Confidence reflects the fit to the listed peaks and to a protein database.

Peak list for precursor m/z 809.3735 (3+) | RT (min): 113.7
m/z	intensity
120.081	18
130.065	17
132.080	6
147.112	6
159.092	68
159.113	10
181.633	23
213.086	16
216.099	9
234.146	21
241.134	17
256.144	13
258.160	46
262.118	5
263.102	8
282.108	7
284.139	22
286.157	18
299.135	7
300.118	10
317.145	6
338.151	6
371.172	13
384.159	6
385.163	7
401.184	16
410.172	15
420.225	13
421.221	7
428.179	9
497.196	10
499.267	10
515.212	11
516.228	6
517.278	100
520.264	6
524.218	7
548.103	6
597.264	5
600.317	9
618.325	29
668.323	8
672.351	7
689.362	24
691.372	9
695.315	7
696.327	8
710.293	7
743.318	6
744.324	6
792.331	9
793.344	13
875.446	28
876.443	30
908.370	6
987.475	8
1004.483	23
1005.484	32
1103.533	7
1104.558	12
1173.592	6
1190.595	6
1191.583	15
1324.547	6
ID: WVDFFNPDSQSVEWATPWSK
ID confidence: almost certain, 99%
Molecular formula: C115H152N26O33 | Cleavages seen: 12 of 19 | Precursor neutral mass: 2425.099 Da | Residues the ladder does not order: W1-V2, N6-Q10, S11-V12
Peaks accounted for:
120.081	18	Imm-F
130.065	17	?
132.080	6	?
147.112	6	y1
159.092	68	Imm-W
159.113	10	?
181.633	23	?
213.086	16	int. PD
216.099	9	int. SQ
234.146	21	y2
241.134	17	?
256.144	13	int. PW-CO
258.160	46	a2
262.118	5	int. FN
263.102	8	int. DF
282.108	7	int. PDS-H2O
284.139	22	int. PW
286.157	18	b2
299.135	7	?
300.118	10	int. PDS
317.145	6	?
338.151	6	?
371.172	13	int. PWS
384.159	6	?
385.163	7	?
401.184	16	b3
410.172	15	int. DFF
420.225	13	y3
421.221	7	?
428.179	9	int. PDSQ
497.196	10	?
499.267	10	y4-H2O
515.212	11	int. PDSQS
516.228	6	?
517.278	100	y4
520.264	6	?
524.218	7	int. DFFN
548.103	6	?
597.264	5	?
600.317	9	y5-H2O
618.325	29	y5
668.323	8	?
672.351	7	?
689.362	24	y6
691.372	9	?
695.315	7	b5
696.327	8	?
710.293	7	?
743.318	6	?
744.324	6	?
792.331	9	b6-NH3
793.344	13	?
875.446	28	y7
876.443	30	y7 iso1
908.370	6	?
987.475	8	y8-NH3
1004.483	23	y8
1005.484	32	?
1103.533	7	?
1104.558	12	?
1173.592	6	?
1190.595	6	y10
1191.583	15	?
1324.547	6	?

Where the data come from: The analysed material came from Arabidopsis thaliana. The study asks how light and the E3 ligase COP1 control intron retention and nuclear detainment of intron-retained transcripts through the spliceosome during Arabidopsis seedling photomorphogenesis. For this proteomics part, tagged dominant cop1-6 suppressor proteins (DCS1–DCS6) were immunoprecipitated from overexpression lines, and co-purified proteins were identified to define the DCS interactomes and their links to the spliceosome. Sample details: genotype: DCS3 overexpression (HA tag); treatment: immunoprecipitation bait DCS3 (HA tag). Enzyme: trypsin. Spectra from Orbitrap Fusion, fragmentation method HCD.